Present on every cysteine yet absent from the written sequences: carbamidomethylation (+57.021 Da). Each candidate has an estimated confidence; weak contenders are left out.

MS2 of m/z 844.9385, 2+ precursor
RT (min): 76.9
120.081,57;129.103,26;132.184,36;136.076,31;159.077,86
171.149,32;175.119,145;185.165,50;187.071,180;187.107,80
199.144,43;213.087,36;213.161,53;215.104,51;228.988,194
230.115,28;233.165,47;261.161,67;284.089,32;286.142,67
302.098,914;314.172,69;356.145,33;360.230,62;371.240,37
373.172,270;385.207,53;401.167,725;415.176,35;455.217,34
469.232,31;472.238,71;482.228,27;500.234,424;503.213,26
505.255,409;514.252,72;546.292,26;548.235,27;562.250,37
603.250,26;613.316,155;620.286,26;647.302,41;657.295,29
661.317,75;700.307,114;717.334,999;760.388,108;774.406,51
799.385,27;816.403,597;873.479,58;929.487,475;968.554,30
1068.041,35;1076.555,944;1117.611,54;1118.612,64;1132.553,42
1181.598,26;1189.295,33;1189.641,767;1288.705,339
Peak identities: y1 175.119 | y4 505.255 | y5 620.286 | y6 717.334 | y7 816.403 | y8 929.487 | y9 1076.555 | y10 1189.641 | y11 1288.705 | b2 187.071 | b3 302.098 | b4 401.167 | b5 500.234 | b6 613.316 | b7 760.388 | b8 873.479 | y5-17 603.250 | y6-17 700.307 | b3-18 284.089 | b5-18 482.228 | a2 159.077 | a4 373.172 | a5 472.238 | internal-VV-28 171.149 | internal-VI-28 185.165 | internal-DV-28 187.107 | internal-VV 199.144 | internal-PD 213.087 | internal-VI 213.161 | internal-DV 215.104 | internal-IF-28 233.165 | internal-IF 261.161 | internal-ADV 286.142 | internal-DVV 314.172 | internal-VIF 360.230 | internal-ADVV 385.207 | imm F 120.081
Ranked matches:
- DADVVIFLVPDMAQR (99%)
Mods: none | Precursor error: +1.2 ppm | Bonds covered: 11 of 14 | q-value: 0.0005 | Order taken from the database: D1-A2, M12-Q14

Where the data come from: Conditions of this sample: organism: Metallosphaera javensis and Candidatus Micrarchaeota ARM-1; material: whole cells; treatment: co-culture with symbiont ARM-1. The proteins underwent trypsin digestion. Mass spectrometer: Orbitrap Exploris 480. Fragmentation method: HCD.